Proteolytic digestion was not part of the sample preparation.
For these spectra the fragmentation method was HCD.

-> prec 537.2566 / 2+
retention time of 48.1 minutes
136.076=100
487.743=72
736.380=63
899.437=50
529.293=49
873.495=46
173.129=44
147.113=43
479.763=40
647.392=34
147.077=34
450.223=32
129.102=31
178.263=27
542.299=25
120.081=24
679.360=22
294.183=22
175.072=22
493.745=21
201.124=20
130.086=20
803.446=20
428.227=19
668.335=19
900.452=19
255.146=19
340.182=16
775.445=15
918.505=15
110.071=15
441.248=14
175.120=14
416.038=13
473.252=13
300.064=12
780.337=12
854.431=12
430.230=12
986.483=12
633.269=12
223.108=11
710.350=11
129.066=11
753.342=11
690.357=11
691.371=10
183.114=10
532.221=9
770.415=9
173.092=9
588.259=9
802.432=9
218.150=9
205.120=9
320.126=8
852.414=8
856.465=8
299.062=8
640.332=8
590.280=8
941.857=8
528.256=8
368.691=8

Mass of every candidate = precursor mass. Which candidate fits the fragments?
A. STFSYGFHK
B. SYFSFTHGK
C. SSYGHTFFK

Candidate C. Looking at matched b and y ions, we get 3 for A, 3 for B and 16 for C.

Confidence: high, 99%
Interpreted peaks:
  147.113 y1
  294.183 y2
  441.248 y3
  542.299 y4
  679.360 y5
  340.182 y5(2+)
  736.380 y6
  368.691 y6(2+)
  899.437 y7
  450.223 y7(2+)
  986.483 y8
  493.745 y8(2+)
  175.072 b2
  532.221 b5
  633.269 b6
  780.337 b7
  129.102 y1-H2O
  130.086 y1-NH3
  320.126 b3-H2O
  147.077 a2
  528.256 parent-H2O(2+)
  110.071 immonium H
  120.081 immonium F
  136.076 immonium Y